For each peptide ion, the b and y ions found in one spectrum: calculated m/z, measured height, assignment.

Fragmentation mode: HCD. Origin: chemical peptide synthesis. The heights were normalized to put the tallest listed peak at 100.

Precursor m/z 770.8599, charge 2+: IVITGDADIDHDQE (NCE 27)
	148.060/2% [y1]
	213.160/100% [b2]
	276.119/2% [y2]
	326.244/19% [b3]
	391.146/1% [y3]
	427.292/12% [b4]
	484.313/1% [b5]
	528.205/10% [y4]
	529.207/2% [y9(2+)]
	557.718/1% [y10(2+)]
	599.340/2% [b6]
	608.242/10% [y11(2+)]
	643.232/14% [y5]
	664.784/25% [y12(2+)]
	670.377/1% [b7]
	697.333/1% [b13(2+)]
	714.318/2% [y13(2+)]
	756.316/9% [y6]
	785.404/3% [b8]
	871.343/12% [y7]
	898.488/1% [b9]
	942.380/14% [y8]
	1057.407/12% [y9]
	1114.428/52% [y10]
	1150.574/1% [b11]
	1215.476/73% [y11]
	1265.601/1% [b12]
	1328.560/50% [y12]
	1393.659/1% [b13]
	1427.629/3% [y13]

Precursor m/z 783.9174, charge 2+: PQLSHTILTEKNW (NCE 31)
	205.097/12% [y1]
	226.119/100% [b2]
	319.140/52% [y2]
	339.203/35% [b3]
	389.216/4% [b7(2+)]
	426.235/16% [b4]
	445.758/4% [b8(2+)]
	447.235/32% [y3]
	496.282/2% [b9(2+)]
	560.803/8% [b10(2+)]
	563.294/23% [b5]
	571.304/2% [y9(2+)]
	576.278/16% [y4]
	624.851/28% [b11(2+)]
	664.341/33% [b6]
	671.362/5% [y11(2+)]
	677.325/21% [y5]
	681.872/72% [b12(2+)]
	735.391/8% [y12(2+)]
	777.425/39% [b7]
	790.409/20% [y6]
	890.509/44% [b8]
	903.493/6% [y7]
	991.557/15% [b9]
	1004.541/8% [y8]
	1120.600/43% [b10]
	1141.600/10% [y9]
	1228.632/16% [y10]
	1248.695/22% [b11]
	1341.716/14% [y11]

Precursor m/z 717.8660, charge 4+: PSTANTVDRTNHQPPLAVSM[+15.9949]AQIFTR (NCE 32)
	175.119/36% [y1]
	185.092/27% [b2]
	276.167/21% [y2]
	286.140/9% [b3]
	357.177/10% [b4]
	423.235/62% [y3]
	441.729/5% [y7(2+)]
	471.220/6% [b5]
	474.896/64% [b13(3+)]
	485.245/9% [y8(2+)]
	507.246/27% [b14(3+)]
	536.319/71% [y4]
	539.597/6% [b15(3+)]
	577.292/33% [b16(3+)]
	600.971/33% [b17(3+)]
	647.810/36% [b12(2+)]
	664.378/67% [y5]
	671.336/6% [b7]
	675.366/9% [y12(2+)]
	711.840/100% [b13(2+)]
	723.892/33% [y13(2+)]
	735.415/100% [y6]
	760.366/24% [b14(2+)]
	778.382/7% [b22(3+)]
	865.434/39% [b16(2+)]
	882.450/31% [y7]
	900.953/60% [b17(2+)]
	950.487/24% [b18(2+)]
	969.482/56% [y8]
	994.003/10% [b19(2+)]
	1068.551/14% [y9]
	1294.613/7% [b12]
	1422.672/37% [b13]

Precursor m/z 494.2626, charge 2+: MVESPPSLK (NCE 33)
	147.113/4% [y1]
	231.116/48% [b2]
	260.197/3% [y2]
	271.171/6% [y5(2+)]
	314.687/1% [y6(2+)]
	347.229/4% [y3]
	360.159/7% [b3]
	428.742/1% [y8(2+)]
	444.282/18% [y4]
	447.191/1% [b4]
	541.334/95% [y5]
	628.366/55% [y6]
	757.409/100% [y7]
	856.477/27% [y8]

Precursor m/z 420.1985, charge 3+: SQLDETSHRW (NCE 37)
	205.097/7% [y1]
	216.098/49% [b2]
	249.632/23% [y3(2+)]
	293.148/18% [y4(2+)]
	329.182/1% [b3]
	343.672/18% [y5(2+)]
	361.198/42% [y2]
	408.193/7% [y6(2+)]
	444.209/1% [b4]
	465.707/20% [y7(2+)]
	498.257/62% [y3]
	522.249/5% [y8(2+)]
	585.289/100% [y4]
	686.337/93% [y5]
	815.379/47% [y6]
	930.406/58% [y7]